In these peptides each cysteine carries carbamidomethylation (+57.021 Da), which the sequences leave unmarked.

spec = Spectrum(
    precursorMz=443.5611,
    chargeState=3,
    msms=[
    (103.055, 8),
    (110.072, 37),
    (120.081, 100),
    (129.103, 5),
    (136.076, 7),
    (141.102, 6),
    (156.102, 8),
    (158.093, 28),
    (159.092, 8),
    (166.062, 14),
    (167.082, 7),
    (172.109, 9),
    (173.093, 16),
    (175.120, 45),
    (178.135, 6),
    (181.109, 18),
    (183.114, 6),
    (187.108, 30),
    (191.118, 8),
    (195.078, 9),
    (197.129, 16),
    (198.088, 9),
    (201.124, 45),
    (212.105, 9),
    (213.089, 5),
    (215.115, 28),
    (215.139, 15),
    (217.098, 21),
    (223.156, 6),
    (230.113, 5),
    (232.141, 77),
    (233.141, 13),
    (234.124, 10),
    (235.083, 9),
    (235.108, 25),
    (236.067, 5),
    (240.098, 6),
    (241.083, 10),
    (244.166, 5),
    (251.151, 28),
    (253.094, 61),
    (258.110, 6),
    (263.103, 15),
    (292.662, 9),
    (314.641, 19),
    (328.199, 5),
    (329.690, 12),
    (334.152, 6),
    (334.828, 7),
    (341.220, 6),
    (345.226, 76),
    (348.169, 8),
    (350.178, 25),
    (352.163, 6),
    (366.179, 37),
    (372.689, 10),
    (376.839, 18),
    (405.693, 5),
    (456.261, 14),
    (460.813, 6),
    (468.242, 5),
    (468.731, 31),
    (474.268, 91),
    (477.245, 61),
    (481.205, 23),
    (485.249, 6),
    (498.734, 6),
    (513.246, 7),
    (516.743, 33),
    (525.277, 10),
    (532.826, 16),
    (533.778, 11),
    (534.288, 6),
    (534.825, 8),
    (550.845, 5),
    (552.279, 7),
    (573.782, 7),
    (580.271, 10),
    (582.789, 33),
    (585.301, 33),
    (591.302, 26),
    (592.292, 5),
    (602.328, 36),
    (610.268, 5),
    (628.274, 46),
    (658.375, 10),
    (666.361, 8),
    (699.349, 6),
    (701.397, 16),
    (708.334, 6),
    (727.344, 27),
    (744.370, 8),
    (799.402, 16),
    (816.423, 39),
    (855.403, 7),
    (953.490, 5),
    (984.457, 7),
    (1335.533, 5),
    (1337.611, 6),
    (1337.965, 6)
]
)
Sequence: FDIHDVQEIGR
Confidence in the match: almost certain
Other possibilities: none
Calculated monoisotopic mass: 1327.6521 Da | Share of listed intensity explained: 66% | Bond coverage: 10 of 10 | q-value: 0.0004 | From protein: Phosphatidylinositol-glycan-specific phospholipase D (MGAL_10B075622, A0A8B6CIC7) | Residues: 620-630 | Protein's organism: Mytilus galloprovincialis | Neutral mass: 1327.661 Da | Stretches of unproven order: none
Interpreted peaks: imm(F) 120.081, y4 474.268, y2 232.141, y3 345.226, y8++ 477.245, internal HD 253.094, b5 628.274, y1 175.120, y7 816.423, internal DIH 366.179, imm(H) 110.072, y5 602.328, y5-NH3 585.301, y10-NH3++ 582.789, y8-NH3++ 468.731, y2-NH3 215.115, internal IH 251.151, y1-NH3 158.093, b6 727.344, y10++ 591.302, a2 235.108, internal DIHD 481.205, b5++ 314.641, y6 701.397, y7-NH3 799.402, b2 263.103, y4-H2O 456.261, y9-NH3++ 525.277, y5-H2O++ 292.662, b4 513.246, b7 855.403, internal QE 258.110, internal HDV 352.163, internal IH-CO 223.156, a6 699.349, internal QE-H2O 240.098, a4 485.249, y8 953.490, y3-NH3 328.199, b5-H2O 610.268, internal QE-CO 230.113, y8-H2O++ 468.242

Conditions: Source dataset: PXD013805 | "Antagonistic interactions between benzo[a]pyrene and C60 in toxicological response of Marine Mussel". The specimen is from Mytilus galloprovincialis. Conditions of this sample: material: digestive gland. The digestion used trypsin. Acquisition instrument: LTQ Orbitrap Velos.